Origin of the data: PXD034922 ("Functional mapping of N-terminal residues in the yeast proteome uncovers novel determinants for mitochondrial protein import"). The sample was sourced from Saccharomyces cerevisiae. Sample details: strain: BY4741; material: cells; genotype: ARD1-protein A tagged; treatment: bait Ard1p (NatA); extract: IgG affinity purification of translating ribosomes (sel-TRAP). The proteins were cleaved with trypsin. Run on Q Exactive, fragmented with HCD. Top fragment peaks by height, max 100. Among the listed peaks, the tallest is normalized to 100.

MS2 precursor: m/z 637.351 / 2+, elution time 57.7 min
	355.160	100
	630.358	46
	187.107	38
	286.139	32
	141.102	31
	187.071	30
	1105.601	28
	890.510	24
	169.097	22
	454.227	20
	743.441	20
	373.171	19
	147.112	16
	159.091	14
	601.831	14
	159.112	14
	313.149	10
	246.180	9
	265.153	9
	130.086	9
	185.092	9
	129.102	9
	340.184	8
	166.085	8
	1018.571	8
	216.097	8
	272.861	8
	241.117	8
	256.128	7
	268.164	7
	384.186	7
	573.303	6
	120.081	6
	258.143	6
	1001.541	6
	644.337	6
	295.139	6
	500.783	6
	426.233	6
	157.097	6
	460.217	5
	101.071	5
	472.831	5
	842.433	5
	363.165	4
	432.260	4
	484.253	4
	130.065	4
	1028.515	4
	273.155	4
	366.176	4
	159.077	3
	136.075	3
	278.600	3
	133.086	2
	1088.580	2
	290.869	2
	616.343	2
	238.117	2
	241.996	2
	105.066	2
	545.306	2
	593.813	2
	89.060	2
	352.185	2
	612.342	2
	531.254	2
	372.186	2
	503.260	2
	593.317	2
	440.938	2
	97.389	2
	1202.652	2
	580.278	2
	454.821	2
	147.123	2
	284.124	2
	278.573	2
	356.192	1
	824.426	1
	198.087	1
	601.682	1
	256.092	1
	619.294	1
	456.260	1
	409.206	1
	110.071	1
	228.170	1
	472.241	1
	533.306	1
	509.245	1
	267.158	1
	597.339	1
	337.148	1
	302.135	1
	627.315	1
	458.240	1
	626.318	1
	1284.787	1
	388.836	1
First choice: APSQFLPTWVK (high)
Chemical formula: C62H92N14O15; Theoretical neutral mass: 1272.6867 Da; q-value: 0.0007; Order not fixed by the main ion series: none
Ions assigned: 147.112 (y1), 246.180 (y2), 432.260 (y3), 533.306 (y4), 630.358 (y5), 743.441 (y6), 890.510 (y7), 1018.571 (y8), 1105.601 (y9), 1202.652 (y10), 601.831 (y10 2+), 169.097 (b2), 256.128 (b3), 384.186 (b4), 531.254 (b5), 644.337 (b6), 842.433 (b8), 1028.515 (b9), 129.102 (y1-H2O), 130.086 (y1-NH3), 228.170 (y2-H2O), 612.342 (y5-H2O), 1001.541 (y8-NH3), 500.783 (y8-H2O 2+), 1088.580 (y9-NH3), 593.317 (y10-NH3 2+), 238.117 (b3-H2O), 366.176 (b4-H2O), 627.315 (b6-NH3), 824.426 (b8-H2O), 141.102 (a2), 356.192 (a4), 503.260 (a5), 616.343 (a6), 157.097 (PS-CO internal), 185.092 (PS internal), 198.087 (SQ-H2O internal), 216.097 (SQ internal), 295.139 (PSQ-H2O internal), 313.149 (PSQ internal), 363.165 (SQF internal), 460.217 (PSQF internal), 484.253 (PTWV internal), 573.303 (PSQFL internal), 101.071 (immonium Q), 120.081 (immonium F), 159.091 (immonium W), 593.813 (y10-NH3 2+ isotope)